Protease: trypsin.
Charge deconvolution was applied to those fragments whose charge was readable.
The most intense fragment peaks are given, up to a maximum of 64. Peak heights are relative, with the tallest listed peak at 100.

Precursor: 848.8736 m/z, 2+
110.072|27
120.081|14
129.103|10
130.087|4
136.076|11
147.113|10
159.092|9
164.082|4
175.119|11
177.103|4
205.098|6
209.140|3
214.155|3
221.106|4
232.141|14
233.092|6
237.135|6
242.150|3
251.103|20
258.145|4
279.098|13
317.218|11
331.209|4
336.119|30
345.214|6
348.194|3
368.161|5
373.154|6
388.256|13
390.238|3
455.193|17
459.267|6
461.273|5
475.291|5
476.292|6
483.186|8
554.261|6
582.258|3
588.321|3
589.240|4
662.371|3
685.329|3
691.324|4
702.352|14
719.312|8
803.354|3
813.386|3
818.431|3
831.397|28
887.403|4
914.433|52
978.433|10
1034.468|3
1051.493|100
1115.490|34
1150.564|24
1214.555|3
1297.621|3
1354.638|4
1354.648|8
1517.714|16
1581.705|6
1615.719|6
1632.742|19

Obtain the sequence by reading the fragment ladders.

The neutral mass is 1695.733 Da for the 2+ precursor at m/z 848.8736.

Starting from water plus a proton (19.018), the y series reads from the C-terminus:
y1 175.119: +156.101 = R
y2 232.141: +57.022 = G
y3 331.209: +99.068 = V
y4 459.267: +128.058 = Q
y6 702.352: +243.085 = possibly D + Q, or E + N, or G + W
y7 831.397: +129.045 = E
y8 978.433: +147.036 = M(+15.99)
y9 1115.490: +137.057 = H
y10 1214.555: +99.065 = V
y 1581.705: +367.150 = a stretch of undetermined residues
Mass difference, last y ion to MH+: 115.03 = a mass that would fit D

b ladder (N-terminus first), start = proton (1.007):
b2 279.098: +278.091 = possibly D + Y, or F + M, or M + M(+15.99)
b3 336.119: +57.021 = G
b4 483.186: +147.067 = F
b5 582.258: +99.072 = V
b6 719.312: +137.054 = H

The complement of y 1581.705 lies 163.06 from b 279.098: Y

Putting the steps together: <gap 115.03>YGFVHM[Oxidation]E<gap 243.085>QVGR. This is not a full sequence.

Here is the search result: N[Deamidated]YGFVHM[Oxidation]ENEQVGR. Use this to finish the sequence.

The gap of 115.03 is N[Deamidated], calculated 115.027.
The gap of 243.085 is NE, calculated 243.086.
Calculated mass 1695.731 Da; observed 1695.733 Da.

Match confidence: confident, 99%
Annotation: y9-CH4SO = 1051.493 | y8-CH4SO = 914.433 | y9 = 1115.490 | b3 = 336.119 | y7 = 831.397 | immonium H = 110.072 | y10-CH4SO = 1150.564 | a2 = 251.103 | a4 = 455.193 | y13-CH4SO = 1517.714 | immonium F = 120.081 | y2 = 232.141 | y6 = 702.352 | b2 = 279.098 | y1 = 175.119 | immonium Y = 136.076 | y8 = 978.433 | y12-CH4SO = 1354.648 | b6 = 719.312 | b4 = 483.186 | y4 = 459.267 | y13 = 1581.705 | a5 = 554.261 | internal YGF = 368.161 | y3 = 331.209 | a6 = 691.324 | b5 = 582.258 | y10 = 1214.555 | y7-H2O = 813.386 | y11-CH4SO = 1297.621 | y6-NH3 = 685.329